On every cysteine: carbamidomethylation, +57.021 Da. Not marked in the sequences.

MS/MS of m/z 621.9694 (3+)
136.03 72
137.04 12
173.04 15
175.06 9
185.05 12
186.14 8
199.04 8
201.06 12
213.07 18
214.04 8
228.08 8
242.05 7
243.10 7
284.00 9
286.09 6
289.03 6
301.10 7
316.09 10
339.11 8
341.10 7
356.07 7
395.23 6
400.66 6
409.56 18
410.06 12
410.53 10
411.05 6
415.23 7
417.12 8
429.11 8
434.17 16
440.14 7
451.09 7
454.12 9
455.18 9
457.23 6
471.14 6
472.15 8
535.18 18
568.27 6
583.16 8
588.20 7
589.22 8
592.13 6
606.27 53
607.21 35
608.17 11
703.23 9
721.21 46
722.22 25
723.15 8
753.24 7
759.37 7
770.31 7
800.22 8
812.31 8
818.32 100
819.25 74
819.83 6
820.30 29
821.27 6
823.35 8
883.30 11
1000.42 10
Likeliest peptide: LVQNLDEAYPDATGAMR
Match confidence: 0.99
Modifications: none
Calculated monoisotopic mass: 1862.8833 Da
Explained intensity: 50%
Cleavages seen: 11 of 16
From protein: N-acyl-D-glucosamine 2-epimerase (Tery_5018, Q10UZ4)
Residues: 49-65
Observed mass: 1862.886 Da
Fragment assignments: 136.03 [imm(Y)]; 175.06 [y1]; 185.05 [a2]; 213.07 [b2]; 289.03 [y2-NH3]; 341.10 [b3]; 400.66 [y8-H2O 2+]; 409.56 [y8 2+]; 417.12 [y4-NH3]; 434.17 [y4]; 535.18 [y5]; 568.27 [b5]; 588.20 [y6-H2O]; 589.22 [y6-NH3]; 606.27 [y6]; 703.23 [y7-H2O]; 721.21 [y7]; 722.22 [y7 iso1]; 812.31 [b7]; 818.32 [y8]; 883.30 [b8]

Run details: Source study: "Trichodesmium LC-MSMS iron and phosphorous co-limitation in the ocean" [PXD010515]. The specimen is from Trichodesmium erythraeum IMS101. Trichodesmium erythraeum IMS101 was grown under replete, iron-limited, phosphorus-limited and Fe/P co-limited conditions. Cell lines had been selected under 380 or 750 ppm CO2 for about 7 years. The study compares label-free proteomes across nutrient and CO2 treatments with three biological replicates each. Sample conditions: strain: IMS101. Digested with trypsin. The data come from Orbitrap Fusion. MS2 resolution: low (0.5 m/z tolerance).